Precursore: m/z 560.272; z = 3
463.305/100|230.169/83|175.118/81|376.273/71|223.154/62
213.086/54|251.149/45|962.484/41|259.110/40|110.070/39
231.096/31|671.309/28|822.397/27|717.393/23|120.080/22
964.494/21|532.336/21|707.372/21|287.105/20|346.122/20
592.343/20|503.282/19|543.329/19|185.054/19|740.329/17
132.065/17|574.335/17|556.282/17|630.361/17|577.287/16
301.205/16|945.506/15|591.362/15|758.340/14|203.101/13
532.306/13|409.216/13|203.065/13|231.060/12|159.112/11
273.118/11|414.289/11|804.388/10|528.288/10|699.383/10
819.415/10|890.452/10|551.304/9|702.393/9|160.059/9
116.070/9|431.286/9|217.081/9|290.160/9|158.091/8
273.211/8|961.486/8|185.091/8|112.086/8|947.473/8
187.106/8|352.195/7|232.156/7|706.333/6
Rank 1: HITGFDSVDDESK(tmt)
Reliability: 0.99
Mods: a TMT 6/10/11-plex tag on K13
Chemical formula: C69[13C]4H112N17[15N]O27
Share of listed intensity explained: 46%
Measured neutral mass: 1677.794 Da
Stretches of unproven order: H1-I2
Peak assignments:
m/z 110.070: imm(H)
m/z 120.080: imm(F)
m/z 223.154: a2
m/z 230.169: whole tag
m/z 232.156: y2^2
m/z 251.149: b2
m/z 352.195: b3
m/z 376.273: y1
m/z 409.216: b4
m/z 463.305: y2
m/z 528.288: a5
m/z 556.282: b5
m/z 574.335: y3-H2O
m/z 592.343: y3
m/z 671.309: b6
m/z 707.372: y4
m/z 740.329: b7-H2O
m/z 758.340: b7
m/z 804.388: y5-H2O
m/z 822.397: y5

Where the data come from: The digest was prepared with trypsin. The fragmentation method was HCD.